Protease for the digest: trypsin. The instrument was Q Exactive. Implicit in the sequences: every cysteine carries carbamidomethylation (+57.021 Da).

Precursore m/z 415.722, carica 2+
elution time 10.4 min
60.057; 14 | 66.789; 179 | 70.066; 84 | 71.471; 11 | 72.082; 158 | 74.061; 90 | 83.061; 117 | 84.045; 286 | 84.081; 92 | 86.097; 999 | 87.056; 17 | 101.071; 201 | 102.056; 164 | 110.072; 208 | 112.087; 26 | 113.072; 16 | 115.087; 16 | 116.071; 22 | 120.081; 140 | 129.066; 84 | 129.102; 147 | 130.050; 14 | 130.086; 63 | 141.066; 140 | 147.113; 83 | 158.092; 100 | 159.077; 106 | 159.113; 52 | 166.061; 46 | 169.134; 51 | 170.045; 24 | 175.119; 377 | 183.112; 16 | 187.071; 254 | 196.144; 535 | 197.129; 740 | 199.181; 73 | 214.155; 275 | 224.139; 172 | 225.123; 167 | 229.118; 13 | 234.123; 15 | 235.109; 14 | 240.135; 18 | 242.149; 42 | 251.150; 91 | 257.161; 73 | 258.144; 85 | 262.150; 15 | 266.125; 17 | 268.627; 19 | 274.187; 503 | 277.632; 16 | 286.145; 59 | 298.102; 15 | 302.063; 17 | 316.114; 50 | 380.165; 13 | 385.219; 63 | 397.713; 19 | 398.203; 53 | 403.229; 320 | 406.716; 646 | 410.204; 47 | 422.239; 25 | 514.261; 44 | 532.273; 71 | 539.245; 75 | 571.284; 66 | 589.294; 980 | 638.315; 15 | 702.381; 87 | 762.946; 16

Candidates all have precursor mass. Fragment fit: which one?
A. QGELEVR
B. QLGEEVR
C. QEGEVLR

B, QLGEEVR.

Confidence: almost certain, 99%
Peak identities: immonium V 72.08, immonium E-18 84.05, immonium L/I 86.10, a1 101.07, immonium E 102.06, immonium R-17 112.09, y1-17 158.09, int GE-28 159.08, y1 175.12, int GE 187.07, a2 214.16, b2-18 224.14, b2-17 225.12, int EV 229.12, b2 242.15, y2-17 257.16, y2 274.19, y5-18^2 286.15, int GEE-18 298.10, int GEE 316.11, y3-18 385.22, y3 403.23, prec-18^2 406.72, b4-18 410.20, y4-18 514.26, y4 532.27, b5-18 539.25, y5-18 571.28, y5 589.29, b6-18 638.32, y6 702.38